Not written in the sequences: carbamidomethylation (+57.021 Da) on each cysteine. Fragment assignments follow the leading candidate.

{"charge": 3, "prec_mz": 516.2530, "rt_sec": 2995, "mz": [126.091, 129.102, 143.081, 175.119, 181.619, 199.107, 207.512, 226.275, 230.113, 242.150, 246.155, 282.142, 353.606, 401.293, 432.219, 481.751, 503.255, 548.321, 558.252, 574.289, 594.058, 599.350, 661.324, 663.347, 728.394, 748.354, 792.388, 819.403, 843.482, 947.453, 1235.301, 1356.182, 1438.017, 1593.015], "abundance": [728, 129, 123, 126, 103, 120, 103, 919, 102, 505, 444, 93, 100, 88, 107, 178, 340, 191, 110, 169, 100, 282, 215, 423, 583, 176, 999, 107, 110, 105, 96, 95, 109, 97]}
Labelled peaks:
mz,ion
175.119,y1
246.155,y2
432.219,y4
503.255,y5
574.289,y6
661.324,y7
748.354,y8
819.403,y9
947.453,y11
143.081,b2
242.150,b3
230.113,int. ATG
Top candidate: AAVADATGAASSAAADAR [99%]
Formula: C61H103N21O26; Calculated mass: 1545.7383 Da; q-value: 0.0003; From protein: Uncharacterized protein (CHLRE_06g263250v5, A0A2K3DMT2); Protein's organism: Chlamydomonas reinhardtii; Precursor neutral mass: 1545.737 Da; Stretches of unproven order: A4-T7, G8-A9, A15-D16

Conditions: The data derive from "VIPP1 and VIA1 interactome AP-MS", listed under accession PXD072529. The study's record names Synechocystis sp. PCC 6803 and Chlamydomonas reinhardtii. Sample details: extract: co-immunoprecipitation eluate, in-gel trypsin digest. Proteolysis was carried out with trypsin. Note that fragmentation was by HCD.